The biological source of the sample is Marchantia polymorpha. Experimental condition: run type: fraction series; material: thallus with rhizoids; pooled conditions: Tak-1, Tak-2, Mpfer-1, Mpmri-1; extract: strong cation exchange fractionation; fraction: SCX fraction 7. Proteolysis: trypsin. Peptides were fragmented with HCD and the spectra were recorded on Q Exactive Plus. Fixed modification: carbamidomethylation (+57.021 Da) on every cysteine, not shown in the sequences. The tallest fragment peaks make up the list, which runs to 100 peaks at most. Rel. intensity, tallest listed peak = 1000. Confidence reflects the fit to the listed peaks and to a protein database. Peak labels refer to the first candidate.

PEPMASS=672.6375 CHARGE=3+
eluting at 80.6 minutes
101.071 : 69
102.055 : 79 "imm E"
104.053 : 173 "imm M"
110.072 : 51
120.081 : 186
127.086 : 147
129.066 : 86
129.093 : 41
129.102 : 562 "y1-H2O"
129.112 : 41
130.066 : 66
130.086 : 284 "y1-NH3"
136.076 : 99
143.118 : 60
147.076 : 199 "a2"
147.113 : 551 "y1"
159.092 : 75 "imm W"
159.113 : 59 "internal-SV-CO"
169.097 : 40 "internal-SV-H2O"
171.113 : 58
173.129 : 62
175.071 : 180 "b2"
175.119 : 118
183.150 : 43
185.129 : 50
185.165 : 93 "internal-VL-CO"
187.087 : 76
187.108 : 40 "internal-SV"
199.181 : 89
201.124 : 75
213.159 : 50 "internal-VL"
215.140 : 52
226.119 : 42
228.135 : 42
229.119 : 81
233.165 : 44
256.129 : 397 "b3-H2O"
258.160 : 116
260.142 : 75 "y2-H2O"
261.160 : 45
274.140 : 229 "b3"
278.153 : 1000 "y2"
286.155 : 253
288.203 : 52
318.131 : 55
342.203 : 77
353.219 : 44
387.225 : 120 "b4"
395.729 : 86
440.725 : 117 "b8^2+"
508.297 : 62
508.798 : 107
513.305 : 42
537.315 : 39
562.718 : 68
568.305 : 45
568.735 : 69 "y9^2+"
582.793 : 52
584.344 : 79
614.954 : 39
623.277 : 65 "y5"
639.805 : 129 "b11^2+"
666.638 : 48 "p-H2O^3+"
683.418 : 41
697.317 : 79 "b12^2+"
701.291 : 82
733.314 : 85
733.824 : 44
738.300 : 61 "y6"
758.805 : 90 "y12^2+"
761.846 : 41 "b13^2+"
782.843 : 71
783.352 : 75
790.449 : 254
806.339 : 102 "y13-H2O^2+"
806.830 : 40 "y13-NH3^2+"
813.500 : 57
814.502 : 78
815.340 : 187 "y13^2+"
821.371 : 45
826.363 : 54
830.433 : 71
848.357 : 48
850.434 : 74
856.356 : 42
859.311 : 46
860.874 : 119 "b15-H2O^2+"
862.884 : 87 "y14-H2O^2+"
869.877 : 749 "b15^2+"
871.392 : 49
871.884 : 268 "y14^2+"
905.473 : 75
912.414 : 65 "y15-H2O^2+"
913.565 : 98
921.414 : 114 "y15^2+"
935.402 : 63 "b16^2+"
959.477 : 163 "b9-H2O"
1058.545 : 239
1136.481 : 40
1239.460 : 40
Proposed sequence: SSVLLDVKPWDDETDMK + a calcium ion in place of two protons (+37.947 Da) (site open)
Certainty: 0.90
Protein match: Translation elongation factor EF1B beta/delta subunit guanine nucleotide exchange domain-containing protein (MARPO_0064s0033, A0A2R6WR75); Protein positions: 156-172; Species: Marchantia polymorpha; Neutral mass: 2014.891 Da